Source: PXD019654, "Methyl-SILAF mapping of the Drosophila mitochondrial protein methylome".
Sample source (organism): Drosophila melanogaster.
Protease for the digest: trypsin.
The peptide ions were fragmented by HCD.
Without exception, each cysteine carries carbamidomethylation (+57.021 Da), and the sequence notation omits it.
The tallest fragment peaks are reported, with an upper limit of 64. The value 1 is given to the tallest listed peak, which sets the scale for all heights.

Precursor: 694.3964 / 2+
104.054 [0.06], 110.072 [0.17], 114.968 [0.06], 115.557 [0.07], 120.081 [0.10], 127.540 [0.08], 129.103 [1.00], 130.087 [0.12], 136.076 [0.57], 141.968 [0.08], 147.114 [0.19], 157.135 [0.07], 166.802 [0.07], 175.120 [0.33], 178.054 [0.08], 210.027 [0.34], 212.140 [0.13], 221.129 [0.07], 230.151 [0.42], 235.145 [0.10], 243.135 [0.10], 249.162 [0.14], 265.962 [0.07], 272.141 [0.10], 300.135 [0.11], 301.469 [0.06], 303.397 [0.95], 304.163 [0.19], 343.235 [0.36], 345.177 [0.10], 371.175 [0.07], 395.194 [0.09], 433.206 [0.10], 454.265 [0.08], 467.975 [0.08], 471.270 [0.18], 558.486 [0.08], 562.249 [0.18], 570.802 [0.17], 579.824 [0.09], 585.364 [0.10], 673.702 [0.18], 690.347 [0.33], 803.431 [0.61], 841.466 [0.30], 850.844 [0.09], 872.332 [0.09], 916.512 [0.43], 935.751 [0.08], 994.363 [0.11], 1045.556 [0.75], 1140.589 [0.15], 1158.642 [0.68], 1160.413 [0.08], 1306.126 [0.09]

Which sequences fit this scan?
{"TKIEIIKEEER": "99%"}

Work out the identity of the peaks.
1045.556 y8
1158.642 y9
803.431 y6
916.512 y7
230.151 b2
343.235 b3
175.120 y1
690.347 y5
304.163 y2
562.249 y4
212.140 b2-H2O
585.364 b5
243.135 int IE
433.206 y3
579.824 y9++
454.265 b4-H2O

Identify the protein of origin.
Mitochondrial proton/calcium exchanger protein (Letm1, P91927), residues 491 to 501.

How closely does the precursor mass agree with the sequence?
We calculate m/z 694.3932, so the error is +4.6 ppm.